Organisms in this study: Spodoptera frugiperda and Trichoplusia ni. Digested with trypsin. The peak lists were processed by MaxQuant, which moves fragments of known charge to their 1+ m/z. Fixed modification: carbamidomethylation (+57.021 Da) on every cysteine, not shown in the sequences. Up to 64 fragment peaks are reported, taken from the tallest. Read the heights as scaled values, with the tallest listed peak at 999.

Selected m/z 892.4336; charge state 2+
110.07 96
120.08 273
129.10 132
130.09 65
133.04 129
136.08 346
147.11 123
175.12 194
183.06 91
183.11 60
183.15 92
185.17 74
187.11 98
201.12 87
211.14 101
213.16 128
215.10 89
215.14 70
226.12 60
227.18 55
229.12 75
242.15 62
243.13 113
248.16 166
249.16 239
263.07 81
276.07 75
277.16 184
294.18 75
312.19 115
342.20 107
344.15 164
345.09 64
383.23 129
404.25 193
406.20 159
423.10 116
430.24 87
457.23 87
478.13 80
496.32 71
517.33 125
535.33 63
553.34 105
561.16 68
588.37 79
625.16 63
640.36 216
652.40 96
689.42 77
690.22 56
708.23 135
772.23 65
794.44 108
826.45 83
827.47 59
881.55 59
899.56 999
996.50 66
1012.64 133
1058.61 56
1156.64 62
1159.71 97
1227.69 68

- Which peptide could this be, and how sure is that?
  N[+0.9840]SCDM[+15.9949]FIPLTALGVTK
Estimated confidence: 98%

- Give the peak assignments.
  147.11 y_1; 248.16 y_2; 404.25 y_4; 517.33 y_5; 588.37 y_6; 689.42 y_7; 899.56 y_9; 1012.64 y_10; 1159.71 y_11; 478.13 b_4; 625.16 b_5; 772.23 b_6; 129.10 y_1-H2O; 130.09 y_1-NH3; 881.55 y_9-H2O; 345.09 b_3-H2O; 561.16 b_5-CH4SO; 708.23 b_6-CH4SO; 242.15 ALG internal; 294.18 PLT-H2O internal; 312.19 PLT internal; 383.23 PLTA internal; 423.10 CDM[+15.9949] internal; 496.32 PLTAL internal; 553.34 PLTALG internal; 120.08 immonium F; 133.04 immonium C(cam)